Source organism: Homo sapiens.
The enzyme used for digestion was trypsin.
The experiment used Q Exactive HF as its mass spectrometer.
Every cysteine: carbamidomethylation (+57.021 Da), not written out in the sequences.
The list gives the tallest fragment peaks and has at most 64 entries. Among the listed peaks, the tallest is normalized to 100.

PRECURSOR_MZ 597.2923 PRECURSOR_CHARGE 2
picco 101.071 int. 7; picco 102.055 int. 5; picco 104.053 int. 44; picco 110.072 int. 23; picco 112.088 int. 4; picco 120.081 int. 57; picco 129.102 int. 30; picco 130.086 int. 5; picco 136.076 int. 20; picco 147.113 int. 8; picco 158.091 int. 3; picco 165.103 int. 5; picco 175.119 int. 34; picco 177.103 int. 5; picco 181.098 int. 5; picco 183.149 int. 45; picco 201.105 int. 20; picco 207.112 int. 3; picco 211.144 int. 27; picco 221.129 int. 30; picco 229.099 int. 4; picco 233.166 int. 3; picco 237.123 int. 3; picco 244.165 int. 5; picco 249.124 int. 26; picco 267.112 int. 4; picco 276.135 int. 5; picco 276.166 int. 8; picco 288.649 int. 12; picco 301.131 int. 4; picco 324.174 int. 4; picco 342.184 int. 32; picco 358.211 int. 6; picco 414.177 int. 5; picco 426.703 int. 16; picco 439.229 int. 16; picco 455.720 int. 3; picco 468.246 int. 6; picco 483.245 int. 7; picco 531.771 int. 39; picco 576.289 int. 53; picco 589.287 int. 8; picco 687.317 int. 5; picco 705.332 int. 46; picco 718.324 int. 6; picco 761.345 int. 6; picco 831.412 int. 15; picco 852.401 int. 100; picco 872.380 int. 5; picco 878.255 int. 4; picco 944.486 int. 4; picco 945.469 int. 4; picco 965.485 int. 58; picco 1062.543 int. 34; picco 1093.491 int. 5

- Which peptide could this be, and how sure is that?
  MPLFEHYTR
Certainty: 99%

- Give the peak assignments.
  imm(E) 102.055, imm(M) 104.053, imm(H) 110.072, imm(R-NH3) 112.088, imm(F) 120.081, imm(Y) 136.076, y1-NH3 158.091, y1 175.119, int PL-CO 183.149, a2 201.105, int PL 211.144, b2 229.099, y2 276.166, y4++ 288.649, int HY 301.131, b3-H2O 324.174, b3 342.184, int PLF 358.211, int FEH 414.177, y6++ 426.703, y3 439.229, y7++ 483.245, y8++ 531.771, y4 576.289, y5-H2O 687.317, y5 705.332, y6 852.401, y7 965.485, y8 1062.543